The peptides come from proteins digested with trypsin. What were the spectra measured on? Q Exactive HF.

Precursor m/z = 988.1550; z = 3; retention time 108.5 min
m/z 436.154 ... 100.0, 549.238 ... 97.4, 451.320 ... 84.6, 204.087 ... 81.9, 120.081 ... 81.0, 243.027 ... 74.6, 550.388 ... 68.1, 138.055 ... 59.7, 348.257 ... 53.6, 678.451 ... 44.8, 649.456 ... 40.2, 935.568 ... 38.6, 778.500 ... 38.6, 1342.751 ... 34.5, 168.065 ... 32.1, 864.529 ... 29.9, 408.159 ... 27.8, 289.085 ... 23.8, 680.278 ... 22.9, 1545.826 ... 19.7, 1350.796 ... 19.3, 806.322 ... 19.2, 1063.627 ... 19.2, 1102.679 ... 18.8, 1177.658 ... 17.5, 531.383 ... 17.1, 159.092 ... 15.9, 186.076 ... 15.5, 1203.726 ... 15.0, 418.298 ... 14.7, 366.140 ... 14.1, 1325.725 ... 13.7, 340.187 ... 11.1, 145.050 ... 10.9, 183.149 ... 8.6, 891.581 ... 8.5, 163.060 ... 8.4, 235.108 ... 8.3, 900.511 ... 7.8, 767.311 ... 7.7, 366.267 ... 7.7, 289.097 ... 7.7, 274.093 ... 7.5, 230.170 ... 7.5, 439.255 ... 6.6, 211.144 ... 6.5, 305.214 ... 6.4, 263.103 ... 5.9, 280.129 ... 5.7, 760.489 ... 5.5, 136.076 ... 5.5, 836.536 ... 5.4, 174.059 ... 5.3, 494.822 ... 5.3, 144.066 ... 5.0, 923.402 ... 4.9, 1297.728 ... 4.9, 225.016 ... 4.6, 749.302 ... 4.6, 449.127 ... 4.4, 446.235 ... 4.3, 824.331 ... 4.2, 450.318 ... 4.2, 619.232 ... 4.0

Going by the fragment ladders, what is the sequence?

Precursor at m/z 988.1550 and 3+, hence neutral mass 2961.443 Da.

From a start of water plus a proton (19.018), the y ions read from the C-terminal end:
y1 451.320: +432.302 = K(+304.21)
y2 550.388: +99.068 = V
y3 649.456: +99.068 = V
y4 778.500: +129.044 = E
y5 891.581: +113.081 = L/I
y7 1102.679: +211.098 = maybe N + P; order not shown
y8 1203.726: +101.047 = T
y9 1350.796: +147.070 = F
Delta (MH+ - last y): 1611.65 = a stretch that the mass alone does not identify

The b series goes from the N-terminus, and its starting value is a proton (1.007):
b1 174.059: +173.052 = M with the terminal +42.01
b2 289.085: +115.026 = D
b3 436.154: +147.069 = F
b4 549.238: +113.084 = L/I
b5 680.278: +131.040 = M
b6 767.311: +87.033 = S
b7 824.331: +57.020 = G
b8 923.402: +99.071 = V

Across the two ladders, b 923.402 to the complement of y 1350.796: 689.26 = a stretch that the mass alone does not identify

These steps get as far as (ac)-MDFLMSGV<689.26>FT<211.098>LEVVK(tmtpro), leaving the gaps open. Leu and Ile weigh the same, so both are written L.

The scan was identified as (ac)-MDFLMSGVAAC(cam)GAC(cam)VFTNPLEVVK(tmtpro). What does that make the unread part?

Gap 689.26 -> AAC(cam)GAC(cam)V (689.263)
Gap 211.098 -> NP (211.096)
Total: 2961.443 Da calculated, 2961.443 Da from the precursor.

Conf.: secure, 99%
Peak labels:
  436.154 b3
  549.238 b4
  451.320 y1
  120.081 imm(F)
  550.388 y2
  649.456 y3
  778.500 y4
  408.159 a3
  289.085 b2
  680.278 b5
  1350.796 y9
  806.322 b7-H2O
  1102.679 y7
  1203.726 y8
  340.187 int PLE
  183.149 int PL-CO
  891.581 y5
  235.108 int DF-CO
  767.311 b6
  289.097 int AC(cam)G
  439.255 int PLEV
  211.144 int PL
  305.214 tag ion
  263.103 int DF
  760.489 y4-H2O
  174.059 b1
  494.822 y6++
  923.402 b8
  749.302 b6-H2O
  449.127 int C(cam)GAC(cam)
  824.331 b7